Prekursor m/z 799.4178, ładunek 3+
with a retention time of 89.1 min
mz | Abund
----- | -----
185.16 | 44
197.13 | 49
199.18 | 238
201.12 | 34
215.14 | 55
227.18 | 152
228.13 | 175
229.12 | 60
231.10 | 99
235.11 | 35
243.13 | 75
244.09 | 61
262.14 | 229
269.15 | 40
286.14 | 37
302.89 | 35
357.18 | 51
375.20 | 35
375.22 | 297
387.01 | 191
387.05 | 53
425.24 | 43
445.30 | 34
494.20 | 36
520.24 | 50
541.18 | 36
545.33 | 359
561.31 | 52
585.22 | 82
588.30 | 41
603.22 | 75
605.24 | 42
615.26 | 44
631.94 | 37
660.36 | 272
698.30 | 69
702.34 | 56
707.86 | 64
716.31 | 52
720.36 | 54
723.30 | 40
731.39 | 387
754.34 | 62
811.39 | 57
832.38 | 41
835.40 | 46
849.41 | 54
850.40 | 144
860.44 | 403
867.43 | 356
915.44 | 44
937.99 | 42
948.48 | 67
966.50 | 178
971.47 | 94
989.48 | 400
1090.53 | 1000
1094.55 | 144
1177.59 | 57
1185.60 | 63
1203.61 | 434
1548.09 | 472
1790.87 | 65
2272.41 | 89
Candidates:
1. ILENYSFVQVLTEEADGIIDK: very high
Modified residues: none
Elemental formula: C108H170N24O37
Theoretical neutral mass: 2395.2159 Da
Error: +6.5 ppm
Bonds covered: 14 of 20
Ions assigned: y2 at 262.14, y3 at 375.22, y5 at 545.33, y6 at 660.36, y7 at 731.39, y8 at 860.44, y9 at 989.48, y10 at 1090.53, y11 at 1203.61, b2 at 227.18, b6 at 720.36, b7 at 867.43, b8 at 966.50, b9 at 1094.55, y9-H2O at 971.47, y11-H2O at 1185.60, b6-H2O at 702.34, b7-H2O at 849.41, b7-NH3 at 850.40, b8-H2O at 948.48, a2 at 199.18, int LT-H2O at 197.13, int ID-CO at 201.12, int LT at 215.14, int VQ at 228.13, int ID at 229.12, int TE at 231.10, int SF at 235.11, int LE at 243.13, int EN at 244.09, int DGI at 286.14, int LEN at 357.18, int FVQ at 375.20, int LENY at 520.24

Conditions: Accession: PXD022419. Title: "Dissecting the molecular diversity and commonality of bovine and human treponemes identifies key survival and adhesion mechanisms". Sample details: organism: Treponema phagedenis; material: cell pellet. Cleavage enzyme: trypsin. Tandem mass spectra were obtained on Q Exactive.